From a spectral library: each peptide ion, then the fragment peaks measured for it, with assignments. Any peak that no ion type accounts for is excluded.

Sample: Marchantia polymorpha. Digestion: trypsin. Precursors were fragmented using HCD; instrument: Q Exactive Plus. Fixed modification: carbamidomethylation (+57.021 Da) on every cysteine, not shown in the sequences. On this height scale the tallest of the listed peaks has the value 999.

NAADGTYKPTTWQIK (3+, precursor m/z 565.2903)
101.071 = 62 imm. Q
115.087 = 47 internal AA-CO
129.102 = 508 y_1-H2O
130.086 = 78 y_1-NH3
136.076 = 999 imm. Y
141.066 = 220 internal GT-H2O
143.082 = 30 internal AA
147.113 = 157 y_1
158.092 = 554 a_2
159.076 = 85 internal GT
159.092 = 89 imm. W
169.061 = 45 b_2-NH3
186.087 = 329 b_2
187.072 = 85 internal AD
240.097 = 59 b_3-NH3
256.093 = 38 internal DGT-H2O
257.124 = 68 b_3
260.197 = 92 y_2
274.103 = 48 internal DGT
292.166 = 148 internal YK
315.142 = 37 internal WQ
370.246 = 36 y_3-H2O
371.229 = 33 y_3-NH3
388.254 = 46 y_3
416.192 = 30 internal TWQ
437.246 = 79 y_7++
501.289 = 51 y_8++
574.332 = 69 y_4
614.295 = 59 internal PTTWQ
633.347 = 35 y_10++
652.850 = 44 y_11-H2O++
653.352 = 44 y_11-NH3++
661.858 = 198 y_11++
675.378 = 43 y_5
710.368 = 49 y_12-H2O++
719.374 = 158 y_12++
727.377 = 42 internal PTTWQI
745.883 = 63 y_13-H2O++
754.890 = 307 y_13++
776.421 = 57 y_6
790.403 = 52 y_14++
855.465 = 36 y_7-H2O
873.482 = 588 y_7
1001.582 = 76 y_8
1164.631 = 35 y_9
P(correct): 99%

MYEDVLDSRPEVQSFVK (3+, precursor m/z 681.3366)
101.071 = 15 imm. Q
102.055 = 28 imm. E
104.053 = 373 imm. M
120.081 = 149 imm. F
129.102 = 122 y_1-H2O
130.086 = 83 y_1-NH3
136.075 = 225 imm. Y
147.112 = 185 y_1
185.164 = 14 internal VL-CO
187.107 = 14 internal DV-CO
213.159 = 12 internal VL
215.102 = 19 internal DV
228.170 = 21 y_2-H2O
235.107 = 14 internal SF
245.075 = 41 internal ED
246.181 = 117 y_2
247.144 = 11 internal FV
265.117 = 47 internal YE-CO
267.115 = 999 a_2
293.112 = 71 internal YE
295.110 = 199 b_2
344.144 = 35 internal EDV
393.248 = 39 y_3
408.139 = 77 internal YED
424.150 = 41 b_3
457.228 = 14 internal EDVL
480.280 = 50 y_4
507.207 = 18 internal YEDV
539.180 = 56 b_4
588.820 = 364 y_10++
608.338 = 19 y_5
646.334 = 107 y_11++
659.289 = 15 b_11-H2O++
702.875 = 234 y_12++
707.412 = 26 y_6
752.410 = 227 y_13++
800.919 = 12 y_14-H2O++
801.407 = 22 y_14-NH3++
809.923 = 330 y_14++
865.439 = 109 y_15-H2O++
874.444 = 685 y_15++
933.500 = 57 y_8
946.968 = 15 y_16-H2O++
955.975 = 339 y_16++
1176.628 = 37 y_10
1291.652 = 18 y_11
P(correct): 99%

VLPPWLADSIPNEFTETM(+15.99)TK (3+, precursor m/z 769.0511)
102.055 = 80 imm. E
120.081 = 502 imm. F
129.102 = 143 y_1-H2O
130.086 = 101 y_1-NH3
147.112 = 138 y_1
157.133 = 55 internal LA-CO
159.091 = 108 imm. W
183.150 = 53 internal LP-CO
184.108 = 81 internal PN-CO
185.127 = 57 internal LA
185.164 = 498 a_2
201.122 = 91 internal SI
211.143 = 77 internal LP
212.102 = 576 internal PN
213.159 = 277 b_2
244.092 = 52 internal NE
248.160 = 70 y_2
249.123 = 52 internal FT
313.150 = 95 y_5++
341.145 = 516 internal PNE
381.191 = 154 internal PPW
395.194 = 136 y_3
494.274 = 178 internal LPPW
496.242 = 331 y_4
565.311 = 202 internal PPWLA
575.273 = 134 y_10-CH4SO++
593.345 = 49 b_5
598.268 = 173 y_10-H2O++
598.761 = 155 y_10-NH3++
607.272 = 999 y_10++
625.281 = 188 y_5
662.330 = 205 y_6-CH4SO
680.338 = 442 internal PPWLAD
706.425 = 100 b_6
726.333 = 556 y_6
873.399 = 327 y_7
961.508 = 190 b_9-H2O
979.524 = 230 b_9
1002.438 = 229 y_8
1046.995 = 61 y_18++
1047.495 = 110 y_18++ M+1
1052.480 = 124 y_9-CH4SO
1074.583 = 155 b_10-H2O
1116.481 = 188 y_9
1195.520 = 94 y_10-H2O
1196.507 = 65 y_10-NH3
1213.534 = 555 y_10
P(correct): 99%

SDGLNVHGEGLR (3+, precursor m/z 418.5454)
102.055 = 83 imm. E
110.071 = 393 imm. H
143.118 = 530 internal GL-CO
158.092 = 77 y_1-NH3
171.112 = 266 internal GL
175.071 = 579 a_2
175.118 = 437 y_1
186.123 = 206 internal NV-CO
203.066 = 507 b_2
214.118 = 41 internal NV
228.134 = 101 internal LN
237.134 = 70 internal VH
242.076 = 49 b_3-H2O
260.087 = 97 b_3
285.155 = 331 internal GLN
286.139 = 63 internal DGL
288.203 = 239 y_2
334.676 = 675 y_6++
345.223 = 213 y_3
351.175 = 38 internal NVH
382.168 = 73 b_8-NH3++
384.211 = 195 y_7++
400.182 = 66 internal DGLN
432.717 = 56 y_8-NH3++
441.232 = 348 y_8++
474.265 = 60 y_4
497.773 = 103 y_9++
517.772 = 110 y_10-NH3++
526.285 = 598 y_10++
531.287 = 904 y_5
574.792 = 104 y_11-H2O++
583.797 = 169 y_11++
651.320 = 49 y_6-NH3
668.346 = 999 y_6
767.413 = 256 y_7
881.456 = 195 y_8
P(correct): 99%